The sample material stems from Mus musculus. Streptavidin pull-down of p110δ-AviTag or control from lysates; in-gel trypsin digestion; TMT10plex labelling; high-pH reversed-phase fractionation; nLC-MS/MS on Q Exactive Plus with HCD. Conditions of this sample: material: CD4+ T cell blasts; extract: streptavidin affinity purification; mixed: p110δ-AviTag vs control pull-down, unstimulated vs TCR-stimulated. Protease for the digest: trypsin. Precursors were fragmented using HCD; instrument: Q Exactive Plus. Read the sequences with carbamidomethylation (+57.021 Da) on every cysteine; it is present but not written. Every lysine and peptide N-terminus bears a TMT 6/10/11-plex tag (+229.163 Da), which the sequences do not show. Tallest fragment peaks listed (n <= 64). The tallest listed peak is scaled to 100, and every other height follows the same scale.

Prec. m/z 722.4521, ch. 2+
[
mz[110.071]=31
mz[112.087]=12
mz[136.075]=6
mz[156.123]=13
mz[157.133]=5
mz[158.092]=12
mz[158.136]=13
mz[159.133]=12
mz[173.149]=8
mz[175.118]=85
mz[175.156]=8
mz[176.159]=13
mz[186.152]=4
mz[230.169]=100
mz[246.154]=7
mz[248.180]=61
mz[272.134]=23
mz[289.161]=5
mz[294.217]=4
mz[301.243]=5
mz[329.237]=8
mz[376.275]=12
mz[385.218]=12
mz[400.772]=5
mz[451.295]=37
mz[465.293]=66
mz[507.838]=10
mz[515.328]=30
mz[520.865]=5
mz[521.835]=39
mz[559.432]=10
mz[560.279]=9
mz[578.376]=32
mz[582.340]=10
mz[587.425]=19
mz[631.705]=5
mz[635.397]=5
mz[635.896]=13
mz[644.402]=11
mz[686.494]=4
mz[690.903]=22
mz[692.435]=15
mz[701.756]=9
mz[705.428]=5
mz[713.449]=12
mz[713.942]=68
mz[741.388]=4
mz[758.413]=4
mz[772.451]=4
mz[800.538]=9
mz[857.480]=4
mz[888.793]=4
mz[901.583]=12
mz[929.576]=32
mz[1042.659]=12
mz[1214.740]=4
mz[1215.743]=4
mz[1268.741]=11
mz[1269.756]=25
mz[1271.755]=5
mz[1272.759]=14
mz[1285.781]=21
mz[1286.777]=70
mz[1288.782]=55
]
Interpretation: KVNEILNR (prob. 99%)
PTMs: only the fixed ones | Protein's organism: Mus musculus | Observed mass: 1442.890 Da
Assignments: 230.169 (whole tag) | 175.118 (y1) | 713.942 (precursor-NH3 2+) | 465.293 (b4 2+) | 521.835 (b5 2+) | 578.376 (b6 2+) | 929.576 (b4) | 515.328 (y4) | 272.134 (y2-NH3) | 587.425 (b1) | 1042.659 (b5) | 713.449 (precursor-H2O 2+) | 112.087 (immonium R-NH3) | 158.092 (y1-NH3) | 385.218 (y3-NH3) | 901.583 (a4) | 559.432 (a1) | 800.538 (b3) | 289.161 (y2) | 635.397 (b7 2+) | 758.413 (y6) | 857.480 (y7) | 686.494 (b2) | 741.388 (y6-NH3)